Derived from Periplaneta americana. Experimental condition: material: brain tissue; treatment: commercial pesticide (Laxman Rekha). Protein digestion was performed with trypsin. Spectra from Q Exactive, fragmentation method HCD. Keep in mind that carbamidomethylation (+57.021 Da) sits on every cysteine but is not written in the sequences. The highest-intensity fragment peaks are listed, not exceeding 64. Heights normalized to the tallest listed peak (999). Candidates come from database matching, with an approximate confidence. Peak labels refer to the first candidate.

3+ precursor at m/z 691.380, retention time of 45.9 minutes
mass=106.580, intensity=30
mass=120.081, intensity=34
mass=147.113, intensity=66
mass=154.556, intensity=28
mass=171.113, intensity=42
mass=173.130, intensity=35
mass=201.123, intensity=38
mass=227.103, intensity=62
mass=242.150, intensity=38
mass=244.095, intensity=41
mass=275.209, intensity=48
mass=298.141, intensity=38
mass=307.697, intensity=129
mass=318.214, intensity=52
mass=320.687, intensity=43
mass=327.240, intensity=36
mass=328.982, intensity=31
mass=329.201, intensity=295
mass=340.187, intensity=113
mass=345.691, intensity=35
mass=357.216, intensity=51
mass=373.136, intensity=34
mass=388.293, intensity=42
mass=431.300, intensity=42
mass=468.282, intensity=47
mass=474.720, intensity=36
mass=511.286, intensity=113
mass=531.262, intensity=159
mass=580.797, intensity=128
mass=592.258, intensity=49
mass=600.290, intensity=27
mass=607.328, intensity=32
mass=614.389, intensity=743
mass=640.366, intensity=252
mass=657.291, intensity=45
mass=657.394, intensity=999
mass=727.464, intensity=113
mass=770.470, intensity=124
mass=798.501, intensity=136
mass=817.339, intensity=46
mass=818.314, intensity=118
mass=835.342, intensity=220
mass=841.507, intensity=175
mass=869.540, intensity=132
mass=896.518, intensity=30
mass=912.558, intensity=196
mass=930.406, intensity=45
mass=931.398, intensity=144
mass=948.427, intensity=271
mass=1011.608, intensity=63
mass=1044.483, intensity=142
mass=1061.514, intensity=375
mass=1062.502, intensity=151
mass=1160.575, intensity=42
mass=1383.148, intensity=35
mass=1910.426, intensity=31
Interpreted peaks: 657.394 [y(5)] | 1061.514 [b(9)] | 329.201 [y(5)^2] | 948.427 [b(8)] | 640.366 [y(5)-NH3] | 835.342 [b(7)] | 912.558 [y(8)] | 841.507 [y(7)] | 931.398 [b(8)-NH3] | 1044.483 [b(9)-NH3] | 770.470 [y(6)] | 818.314 [b(7)-NH3] | 511.286 [internal PELK(carb)] | 340.187 [internal IPE] | 147.113 [y(1)] | 1011.608 [y(9)] | 227.103 [internal PE] | 318.214 [y(2)] | 592.258 [b(5)] | 817.339 [b(7)-H2O] | 930.406 [b(8)-H2O] | 320.687 [y(5)-NH3^2] | 431.300 [y(3)] | 171.113 [internal VA] | 1160.575 [b(10)] | 244.095 [internal EN] | 242.150 [internal VAA] | 201.123 [b(2)] | 298.141 [b(3)-H2O] | 173.130 [a(2)] | 373.136 [internal ENE] | 120.081 [Imm-F]
Candidates: {"LSDFENELLVAAIPELK(carb)K": "fairly confident"}
Molecular formula: C94H154N22O30
Calculated monoisotopic mass: 2071.1201 Da
Intensity explained: 66%
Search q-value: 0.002
Species: Periplaneta americana
Neutral mass: 2071.118 Da
Order not shown by the fragments: L1-S2, D3-E5, N6-E7, P14-E15